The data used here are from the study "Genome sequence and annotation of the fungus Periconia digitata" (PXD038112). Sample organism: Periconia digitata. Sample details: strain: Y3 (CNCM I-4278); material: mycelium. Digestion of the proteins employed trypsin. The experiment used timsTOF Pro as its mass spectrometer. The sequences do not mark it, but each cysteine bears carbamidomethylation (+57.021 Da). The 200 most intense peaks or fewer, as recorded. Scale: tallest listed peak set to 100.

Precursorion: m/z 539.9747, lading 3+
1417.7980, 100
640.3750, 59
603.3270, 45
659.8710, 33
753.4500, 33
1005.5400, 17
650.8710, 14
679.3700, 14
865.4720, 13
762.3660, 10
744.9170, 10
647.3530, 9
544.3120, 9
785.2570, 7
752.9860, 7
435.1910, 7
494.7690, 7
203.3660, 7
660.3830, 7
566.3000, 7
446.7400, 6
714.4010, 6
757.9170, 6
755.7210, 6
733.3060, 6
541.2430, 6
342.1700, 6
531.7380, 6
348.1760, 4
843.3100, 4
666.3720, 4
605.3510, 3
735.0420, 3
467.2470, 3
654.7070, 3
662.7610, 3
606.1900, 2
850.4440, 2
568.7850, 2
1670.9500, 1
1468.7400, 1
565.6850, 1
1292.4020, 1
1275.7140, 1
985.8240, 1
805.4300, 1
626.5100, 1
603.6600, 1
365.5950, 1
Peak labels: [(494.7690, "y9-17^2"), (603.3270, "y11^2"), (640.3750, "y6"), (650.8710, "y12-18^2"), (659.8710, "y12^2"), (753.4500, "y7"), (865.4720, "b8"), (1005.5400, "y9"), (1417.7980, "y13")]
Top candidate: LSVISIDHLPSALPR
Assignment confidence: 90%
Chemical formula: C73H124N20O21 | Precursor error: -14.0 ppm | Backbone bonds with an ion: 6 of 14 | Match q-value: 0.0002 | From protein: Saccharopine dehydrogenase [NAD(+), L-lysine-forming] (PDIGIT_LOCUS7185, A0A9W4XQU5) | Neutral mass: 1616.902 Da | Residues the ladder does not order: L1-S2, S5-I6, D7-H8, P10-R15